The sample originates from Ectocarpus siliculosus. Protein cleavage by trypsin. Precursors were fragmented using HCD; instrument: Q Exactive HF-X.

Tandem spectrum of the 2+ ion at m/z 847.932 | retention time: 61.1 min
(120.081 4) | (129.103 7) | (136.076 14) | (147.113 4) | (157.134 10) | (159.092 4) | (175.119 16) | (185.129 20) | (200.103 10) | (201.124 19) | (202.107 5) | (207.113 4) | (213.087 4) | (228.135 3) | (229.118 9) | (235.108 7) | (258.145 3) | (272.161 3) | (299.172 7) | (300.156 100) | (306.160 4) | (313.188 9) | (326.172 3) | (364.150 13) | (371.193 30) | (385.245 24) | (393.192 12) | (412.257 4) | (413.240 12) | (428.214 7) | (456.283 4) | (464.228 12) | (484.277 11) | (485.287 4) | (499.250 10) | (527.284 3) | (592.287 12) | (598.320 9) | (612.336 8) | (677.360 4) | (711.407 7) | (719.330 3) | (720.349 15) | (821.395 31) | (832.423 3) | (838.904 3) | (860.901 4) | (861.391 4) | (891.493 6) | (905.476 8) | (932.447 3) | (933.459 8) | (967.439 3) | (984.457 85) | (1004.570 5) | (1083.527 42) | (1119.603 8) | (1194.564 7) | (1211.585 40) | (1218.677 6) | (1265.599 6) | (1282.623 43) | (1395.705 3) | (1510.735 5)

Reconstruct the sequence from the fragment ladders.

Precursor at m/z 847.932 and 2+, hence neutral mass 1693.849 Da.

Start at 19.018 (water plus a proton) and follow the y series from the C-terminus:
y1 175.119: +156.101 = R
y2 306.160: +131.041 = M
y3 393.192: +87.032 = S
y4 464.228: +71.036 = A
y5 592.287: +128.059 = Q
y6 720.349: +128.062 = Q
y7 821.395: +101.046 = T
y8 984.457: +163.062 = Y
y9 1083.527: +99.070 = V
y10 1211.585: +128.058 = Q
y11 1282.623: +71.038 = A
y12 1395.705: +113.082 = L/I
y13 1510.735: +115.030 = D
Remaining mass between the last y ion and MH+: 184.12 = a mass that would fit A + L/I

Stepping through the b ions from the N-terminus, beginning from a proton (1.007):
b2 185.129: +184.122 = a mass that would fit A + L/I
b3 300.156: +115.027 = D
b4 413.240: +113.084 = L/I
b5 484.277: +71.037 = A
b6 612.336: +128.059 = Q
b7 711.407: +99.071 = V

The steps fix <184.122>DLAQVYTQQASMR, where a mass stands for residues that they leave open. L = Leu or Ile.

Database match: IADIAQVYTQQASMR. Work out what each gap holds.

IA accounts for the 184.122 gap (calc. 184.121).
The whole peptide comes to 1693.846 Da, against 1693.849 measured.

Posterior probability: 0.99
Labelled peaks: {"imm. Y": 136.076, "a2": 157.134, "y1": 175.119, "b2": 185.129, "internal AQ": 200.103, "internal DI-CO": 201.124, "internal QV": 228.135, "internal DI": 229.118, "a3": 272.161, "internal AQV": 299.172, "b3": 300.156, "y2": 306.160, "internal IAQ": 313.188, "internal ADIA": 371.193, "a4": 385.245, "y3": 393.192, "internal IAQV": 412.257, "b4": 413.240, "internal DIAQ": 428.214, "a5": 456.283, "y4": 464.228, "b5": 484.277, "y5": 592.287, "b6": 612.336, "b7": 711.407, "y6": 720.349, "y7": 821.395, "y8-NH3": 967.439, "y8": 984.457, "y9": 1083.527, "y10-NH3": 1194.564, "y10": 1211.585, "y11-NH3": 1265.599, "y11": 1282.623, "y12": 1395.705, "y13": 1510.735}